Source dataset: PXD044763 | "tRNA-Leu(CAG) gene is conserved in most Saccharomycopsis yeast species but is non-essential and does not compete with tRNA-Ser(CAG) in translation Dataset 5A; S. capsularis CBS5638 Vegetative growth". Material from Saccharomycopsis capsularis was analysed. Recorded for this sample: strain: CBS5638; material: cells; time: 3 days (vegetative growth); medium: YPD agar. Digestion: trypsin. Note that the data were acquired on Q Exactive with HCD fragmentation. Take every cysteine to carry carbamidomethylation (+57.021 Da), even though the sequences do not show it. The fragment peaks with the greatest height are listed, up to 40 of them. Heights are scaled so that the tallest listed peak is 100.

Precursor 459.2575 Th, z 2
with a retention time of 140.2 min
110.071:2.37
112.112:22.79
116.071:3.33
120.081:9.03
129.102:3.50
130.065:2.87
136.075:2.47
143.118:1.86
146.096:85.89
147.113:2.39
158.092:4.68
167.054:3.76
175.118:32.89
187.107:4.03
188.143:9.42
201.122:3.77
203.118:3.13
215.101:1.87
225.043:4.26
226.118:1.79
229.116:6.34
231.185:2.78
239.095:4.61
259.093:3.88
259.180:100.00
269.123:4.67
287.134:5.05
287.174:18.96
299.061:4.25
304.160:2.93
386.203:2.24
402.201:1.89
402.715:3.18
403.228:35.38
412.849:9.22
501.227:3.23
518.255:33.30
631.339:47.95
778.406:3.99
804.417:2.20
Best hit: [+26.0157]-LFIDVER (confidence 0.85)
Theoretical neutral mass: 916.5018 Da
Intensity explained: 67%
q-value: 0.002
Protein match: phosphoglycerate mutase (2,3-diphosphoglycerate-dependent) (DASC09_027150, A0AAV5QM16)
Location: 76-82
Peak labels: 175.118 [y1+] | 304.160 [y2+] | 403.228 [y3+] | 518.255 [y4+] | 631.339 [y5+] | 778.406 [y6+] | 287.174 [b2+] | 158.092 [y1-NH3+] | 287.134 [y2-NH3+] | 386.203 [y3-NH3+] | 501.227 [y4-NH3+] | 112.112 [a1+] | 259.180 [a2+] | 187.107 [internal-DV-CO] | 201.122 [internal-ID-CO] | 215.101 [internal-DV] | 229.116 [internal-ID] | 120.081 [immonium F]